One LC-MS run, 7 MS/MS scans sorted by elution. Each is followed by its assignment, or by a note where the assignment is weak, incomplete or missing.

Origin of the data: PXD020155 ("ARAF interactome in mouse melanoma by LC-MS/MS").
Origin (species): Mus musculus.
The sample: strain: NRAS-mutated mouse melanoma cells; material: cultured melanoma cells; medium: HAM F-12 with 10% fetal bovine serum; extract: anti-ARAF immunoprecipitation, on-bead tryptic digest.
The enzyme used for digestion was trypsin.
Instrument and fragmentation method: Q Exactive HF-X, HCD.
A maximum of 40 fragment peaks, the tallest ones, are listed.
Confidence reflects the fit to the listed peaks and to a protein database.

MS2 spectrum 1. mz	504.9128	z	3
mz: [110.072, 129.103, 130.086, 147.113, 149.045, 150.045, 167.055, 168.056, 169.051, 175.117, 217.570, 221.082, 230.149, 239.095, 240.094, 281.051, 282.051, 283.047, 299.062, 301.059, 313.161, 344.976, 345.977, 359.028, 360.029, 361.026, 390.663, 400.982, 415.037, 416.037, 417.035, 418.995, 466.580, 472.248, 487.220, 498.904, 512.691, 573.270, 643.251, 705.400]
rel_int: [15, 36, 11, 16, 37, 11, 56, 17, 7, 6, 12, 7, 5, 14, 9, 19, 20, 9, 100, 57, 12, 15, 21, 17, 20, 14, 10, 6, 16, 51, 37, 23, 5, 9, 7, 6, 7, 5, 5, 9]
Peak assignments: 110.072 = imm(H) | 129.103 = y(1)-H2O | 130.086 = y(1)-NH3 | 147.113 = y(1) | 313.161 = b(3)-H3PO4 | 472.248 = p-H3PO4^3 | 498.904 = p-H2O^3 | 512.691 = b(8)^2 | 573.270 = b(5)-H3PO4 | 705.400 = y(6)
Sequence: RSS[Phospho]PYHSELTKK (0.50); else RS[Phospho]SPYHSELTKK (0.10); else RSSPYHS[Phospho]ELTKK (0.10); else anything else (0.30)
These differ only in where the modification sits.

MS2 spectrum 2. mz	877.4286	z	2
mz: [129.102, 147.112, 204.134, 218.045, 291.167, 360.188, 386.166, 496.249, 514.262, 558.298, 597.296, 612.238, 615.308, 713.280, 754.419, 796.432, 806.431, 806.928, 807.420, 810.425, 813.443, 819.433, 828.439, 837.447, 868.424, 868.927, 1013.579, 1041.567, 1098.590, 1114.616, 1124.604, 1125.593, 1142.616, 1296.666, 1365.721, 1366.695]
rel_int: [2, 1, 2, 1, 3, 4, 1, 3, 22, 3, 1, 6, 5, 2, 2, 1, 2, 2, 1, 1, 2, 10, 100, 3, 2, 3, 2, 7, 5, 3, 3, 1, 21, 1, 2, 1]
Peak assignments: 129.102 = y(1)-H2O | 147.112 = y(1) | 204.134 = y(2) | 291.167 = y(3) | 360.188 = y(4)-H3PO4 | 514.262 = y(6)-H3PO4 | 558.298 = b(5) | 612.238 = y(6) | 615.308 = y(7)-H3PO4 | 713.280 = y(7) | 754.419 = b(7) | 828.439 = p-H3PO4^2 | 868.424 = p-H2O^2 | 868.927 = p-H2O^2 13C | 1013.579 = a(10) | 1041.567 = b(10) | 1114.616 = a(11) | 1124.604 = b(11)-H2O | 1125.593 = b(11)-NH3 | 1142.616 = b(11) | 1365.721 = b(14)-H3PO4
Sequence: SSQVRPVSTVTPGS[Phospho]SGK (0.95)
Modifications: phosphorylation on S14
Error: +1.1 ppm
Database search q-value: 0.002
Taxon: Mus musculus

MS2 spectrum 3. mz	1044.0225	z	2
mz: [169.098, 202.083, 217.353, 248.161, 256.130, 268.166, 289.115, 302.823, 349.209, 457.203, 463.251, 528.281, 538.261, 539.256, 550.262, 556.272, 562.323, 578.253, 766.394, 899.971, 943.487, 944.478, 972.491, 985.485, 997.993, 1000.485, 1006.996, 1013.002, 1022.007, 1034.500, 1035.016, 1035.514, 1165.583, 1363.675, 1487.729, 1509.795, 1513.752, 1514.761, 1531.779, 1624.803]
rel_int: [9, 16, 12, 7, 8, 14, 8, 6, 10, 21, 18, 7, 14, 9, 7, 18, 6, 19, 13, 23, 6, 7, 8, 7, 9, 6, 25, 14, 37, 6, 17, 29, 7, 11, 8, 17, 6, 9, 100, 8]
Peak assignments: 169.098 = internal-PA | 202.083 = b(2) | 248.161 = y(2) | 256.130 = internal-SPA | 268.166 = internal-PAV | 289.115 = b(3) | 349.209 = y(3) | 457.203 = b(5) | 463.251 = y(4) | 528.281 = a(6) | 538.261 = b(6)-H2O | 556.272 = b(6) | 562.323 = y(5) | 766.394 = y(15)^2 | 899.971 = y(18)^2 | 943.487 = y(19)^2 | 1035.016 = p-H2O^2 | 1035.514 = p-NH3^2 | 1165.583 = y(11) | 1363.675 = y(13) | 1513.752 = y(15)-H2O | 1514.761 = y(15)-NH3 | 1531.779 = y(15) | 1624.803 = b(17)
Sequence: NSSPAVPAPTPEGVQAVNTTK with a sodium ion in place of a proton (+21.982 Da) (unlocalised) (0.90)
Taxon: Mus musculus

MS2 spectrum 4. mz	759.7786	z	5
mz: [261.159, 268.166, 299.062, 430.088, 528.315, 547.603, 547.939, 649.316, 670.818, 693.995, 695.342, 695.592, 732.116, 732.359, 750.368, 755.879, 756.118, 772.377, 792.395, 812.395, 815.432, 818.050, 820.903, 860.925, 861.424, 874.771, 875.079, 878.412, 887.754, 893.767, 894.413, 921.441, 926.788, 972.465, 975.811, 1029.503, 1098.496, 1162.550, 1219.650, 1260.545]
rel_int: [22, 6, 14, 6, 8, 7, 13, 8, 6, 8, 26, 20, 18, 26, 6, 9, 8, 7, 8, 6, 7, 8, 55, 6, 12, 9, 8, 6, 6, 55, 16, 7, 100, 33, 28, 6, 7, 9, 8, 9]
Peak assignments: 268.166 = internal-IPG | 547.603 = y(16)^3 | 547.939 = y(16)^3 13C | 649.316 = y(7) | 772.377 = y(15)^2 | 812.395 = y(16)-NH3^2 | 820.903 = y(16)^2 | 861.424 = b(7) | 972.465 = b(17)^2 | 1029.503 = b(9) | 1260.545 = y(12)
Sequence: KHPFYTSPALFM[Oxidation]ANHGQPIPGLISYSHHATGSADK isolated at M+1 (0.55); else anything else (0.45)

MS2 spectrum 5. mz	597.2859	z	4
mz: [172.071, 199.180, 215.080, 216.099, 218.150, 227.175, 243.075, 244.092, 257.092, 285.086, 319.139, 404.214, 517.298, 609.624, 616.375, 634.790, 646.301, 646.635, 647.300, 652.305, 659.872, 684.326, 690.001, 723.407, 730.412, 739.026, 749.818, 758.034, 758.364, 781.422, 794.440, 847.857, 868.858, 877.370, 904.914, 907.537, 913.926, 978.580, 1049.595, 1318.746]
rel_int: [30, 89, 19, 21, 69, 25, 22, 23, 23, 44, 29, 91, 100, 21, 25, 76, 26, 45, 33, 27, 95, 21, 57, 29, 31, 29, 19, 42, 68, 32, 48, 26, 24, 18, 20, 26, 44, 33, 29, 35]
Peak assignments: 172.071 = b(2) | 216.099 = internal-QS | 218.150 = y(2) | 319.139 = b(3) | 404.214 = y(4) | 517.298 = y(5) | 609.624 = y(17)^3 | 616.375 = y(6) | 652.305 = y(18)^3 | 690.001 = y(19)^3 | 730.412 = y(7) | 739.026 = y(20)^3 | 749.818 = y(14)^2 | 758.034 = y(21)^3 | 758.364 = y(21)^3 13C | 877.370 = b(16)-NH3^2 | 904.914 = y(17)-H2O^2 | 913.926 = y(17)^2
Sequence: NGFIQSLKDDPSQSTNVLGEAK with a calcium ion in place of two protons (+37.947 Da) (unlocalised) (0.90)
Taxon: Staphylococcus aureus

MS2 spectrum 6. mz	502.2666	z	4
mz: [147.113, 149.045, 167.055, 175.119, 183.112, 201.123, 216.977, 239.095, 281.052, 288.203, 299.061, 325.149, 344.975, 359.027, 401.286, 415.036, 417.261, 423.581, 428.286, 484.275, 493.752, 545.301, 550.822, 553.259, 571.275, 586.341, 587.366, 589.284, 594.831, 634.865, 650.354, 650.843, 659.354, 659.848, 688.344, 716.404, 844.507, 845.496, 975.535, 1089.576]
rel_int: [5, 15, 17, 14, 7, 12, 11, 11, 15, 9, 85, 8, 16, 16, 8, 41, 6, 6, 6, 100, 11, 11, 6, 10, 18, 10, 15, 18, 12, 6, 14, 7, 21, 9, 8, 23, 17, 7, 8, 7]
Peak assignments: 175.119 = y(1) | 288.203 = y(2) | 401.286 = y(3) | 545.301 = y(8)^2 | 571.275 = b(5)-H2O | 587.366 = y(4) | 589.284 = b(5) | 594.831 = y(9)^2 | 650.354 = y(10)-H2O^2 | 650.843 = y(10)-NH3^2 | 659.354 = y(10)^2 | 688.344 = b(6) | 716.404 = y(5) | 844.507 = y(6) | 975.535 = y(7) | 1089.576 = y(8)
Sequence: KEETTVEVNMKEWILR isolated at M+1 (0.99)
Modifications: none
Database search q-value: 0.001
Taxon: Mus musculus

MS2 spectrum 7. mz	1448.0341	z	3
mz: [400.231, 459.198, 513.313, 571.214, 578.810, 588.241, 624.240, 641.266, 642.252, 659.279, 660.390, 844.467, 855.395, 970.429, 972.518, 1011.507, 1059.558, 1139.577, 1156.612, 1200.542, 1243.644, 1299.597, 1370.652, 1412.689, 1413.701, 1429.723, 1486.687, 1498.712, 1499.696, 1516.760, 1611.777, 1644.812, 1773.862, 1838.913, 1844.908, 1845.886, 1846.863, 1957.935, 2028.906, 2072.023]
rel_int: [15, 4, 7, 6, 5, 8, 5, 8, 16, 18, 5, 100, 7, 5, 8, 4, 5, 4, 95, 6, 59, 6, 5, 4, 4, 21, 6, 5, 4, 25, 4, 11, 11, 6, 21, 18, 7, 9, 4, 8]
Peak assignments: 400.231 = y(3) | 459.198 = b(4) | 513.313 = y(4) | 571.214 = b(5)-NH3 | 578.810 = y(10)^2 | 588.241 = b(5) | 641.266 = b(6)-H2O | 642.252 = b(6)-NH3 | 659.279 = b(6) | 660.390 = y(5) | 844.467 = y(7) | 855.395 = b(8) | 970.429 = b(9) | 972.518 = y(8) | 1059.558 = y(9) | 1139.577 = y(10)-NH3 | 1156.612 = y(10) | 1243.644 = y(11) | 1412.689 = y(12)-NH3 | 1413.701 = y(12)-NH3 13C | 1429.723 = y(12) | 1486.687 = b(15) | 1516.760 = y(13) | 1644.812 = y(14) | 1773.862 = y(15) | 1844.908 = y(16) | 2028.906 = b(20) | 2072.023 = y(18)
Sequence: TGNWEAPVDSTTGGLEQDVAQLNIAEQSWSPSQPSFLQPR isolated at M+1 (0.98)
Modifications: none
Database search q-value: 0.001
Taxon: Mus musculus